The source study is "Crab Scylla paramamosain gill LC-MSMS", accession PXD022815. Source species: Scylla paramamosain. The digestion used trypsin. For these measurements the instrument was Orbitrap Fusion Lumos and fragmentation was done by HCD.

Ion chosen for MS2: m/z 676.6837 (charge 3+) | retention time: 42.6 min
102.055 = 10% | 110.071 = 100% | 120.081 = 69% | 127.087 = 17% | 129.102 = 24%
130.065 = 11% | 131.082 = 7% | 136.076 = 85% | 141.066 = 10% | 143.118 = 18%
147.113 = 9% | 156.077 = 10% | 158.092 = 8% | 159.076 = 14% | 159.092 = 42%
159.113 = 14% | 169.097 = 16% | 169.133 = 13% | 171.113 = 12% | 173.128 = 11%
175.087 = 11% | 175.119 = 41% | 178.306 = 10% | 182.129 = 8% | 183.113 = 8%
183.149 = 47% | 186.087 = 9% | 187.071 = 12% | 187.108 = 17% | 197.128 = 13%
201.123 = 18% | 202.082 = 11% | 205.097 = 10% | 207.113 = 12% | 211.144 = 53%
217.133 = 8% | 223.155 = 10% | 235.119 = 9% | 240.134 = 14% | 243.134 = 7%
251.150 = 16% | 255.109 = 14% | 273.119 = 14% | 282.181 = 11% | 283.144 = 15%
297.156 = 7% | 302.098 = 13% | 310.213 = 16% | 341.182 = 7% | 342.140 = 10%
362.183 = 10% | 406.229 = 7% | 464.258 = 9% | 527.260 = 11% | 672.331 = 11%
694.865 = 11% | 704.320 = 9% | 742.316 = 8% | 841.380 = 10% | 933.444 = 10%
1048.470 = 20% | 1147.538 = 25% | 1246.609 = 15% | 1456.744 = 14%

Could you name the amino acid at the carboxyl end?
The residue is lysine (K).

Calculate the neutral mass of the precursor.
2027.029 Da, where the mass equals 3 times (m/z − 1.00728).

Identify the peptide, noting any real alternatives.
- VSANSLPLVVDFNHETASK (very strong)

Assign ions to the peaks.
| m/z | ion |
|---|---|
| 147.113 | y1 |
| 406.229 | y4 |
| 672.331 | y6 |
| 933.444 | y8 |
| 1048.470 | y9 |
| 1147.538 | y10 |
| 1246.609 | y11 |
| 1456.744 | y13 |
| 187.108 | b2 |
| 129.102 | y1-18 |
| 169.097 | b2-18 |
| 240.134 | b3-18 |
| 159.113 | a2 |
| 255.109 | internal SAN-18 |
| 273.119 | internal SAN |
| 310.213 | internal PLV |
| 102.055 | immonium E |
| 110.071 | immonium H |
| 120.081 | immonium F |

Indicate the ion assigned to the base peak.
It is immonium H at m/z 110.071: the immonium ion of histidine.

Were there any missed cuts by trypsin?
No missed cleavages.

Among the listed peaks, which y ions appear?
y1, y4, y6, y8, y9, y10, y11 and y13.

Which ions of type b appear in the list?
b2.